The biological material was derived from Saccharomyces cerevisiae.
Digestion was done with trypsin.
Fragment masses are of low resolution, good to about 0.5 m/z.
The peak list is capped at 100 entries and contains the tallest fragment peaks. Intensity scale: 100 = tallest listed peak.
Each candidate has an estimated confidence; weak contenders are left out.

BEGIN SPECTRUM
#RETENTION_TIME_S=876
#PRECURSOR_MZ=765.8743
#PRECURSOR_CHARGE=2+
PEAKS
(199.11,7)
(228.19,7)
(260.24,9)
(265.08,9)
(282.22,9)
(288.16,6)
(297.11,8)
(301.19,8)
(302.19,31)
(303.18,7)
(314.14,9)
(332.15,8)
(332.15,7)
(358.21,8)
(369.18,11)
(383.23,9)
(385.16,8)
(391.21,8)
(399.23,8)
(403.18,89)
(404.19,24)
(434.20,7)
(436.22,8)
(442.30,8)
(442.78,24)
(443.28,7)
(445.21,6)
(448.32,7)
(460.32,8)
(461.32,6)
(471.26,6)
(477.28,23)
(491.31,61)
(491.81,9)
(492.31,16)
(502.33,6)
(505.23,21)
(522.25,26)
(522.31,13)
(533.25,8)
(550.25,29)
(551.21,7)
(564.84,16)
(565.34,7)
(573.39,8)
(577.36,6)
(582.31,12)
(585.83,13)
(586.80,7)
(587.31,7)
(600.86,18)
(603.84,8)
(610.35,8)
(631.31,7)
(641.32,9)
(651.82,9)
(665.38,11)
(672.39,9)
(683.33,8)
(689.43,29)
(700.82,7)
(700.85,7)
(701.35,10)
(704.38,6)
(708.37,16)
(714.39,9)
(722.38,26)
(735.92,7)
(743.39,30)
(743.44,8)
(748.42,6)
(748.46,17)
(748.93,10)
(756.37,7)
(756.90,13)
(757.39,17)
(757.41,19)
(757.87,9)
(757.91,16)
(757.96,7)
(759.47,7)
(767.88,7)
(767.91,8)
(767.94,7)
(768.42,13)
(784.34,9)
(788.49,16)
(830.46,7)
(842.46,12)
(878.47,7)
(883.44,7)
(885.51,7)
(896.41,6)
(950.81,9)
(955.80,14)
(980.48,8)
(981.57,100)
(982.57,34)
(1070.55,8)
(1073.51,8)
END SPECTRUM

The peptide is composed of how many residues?
14 residues long.

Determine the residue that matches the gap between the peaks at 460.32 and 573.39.
The gap is 113.07, which matches leucine or isoleucine (L/I), residue mass 113.08.

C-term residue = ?
That is lysine (K).

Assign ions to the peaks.
y2+ +LK 260.24; y4+ +EA 460.32; y5+ +I 573.39; y8++ +HSS 442.78; y9+ +P 981.57; y9++ 491.31; y10++ +F 564.84; y13++ +SEA 708.37; b3+ +DSE 332.15; b4+ +A 403.18; b5+ +F 550.25; b7+ +PH 784.34; y4-H2O+ 442.30; b4-H2O+ 385.16; a5+ 522.25; b3-H2O+ or y3-NH3+ 314.14; p-H2O++ 756.90; b4+ 13C 404.19; b5+ 13C 551.21; y9+ 13C 982.57

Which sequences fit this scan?
1. DSEAFPHSSIEALK | 0.99

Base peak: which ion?
What appears at m/z 981.57 is y9+, namely the last 9 residues (PHSSIEALK), charge 1+.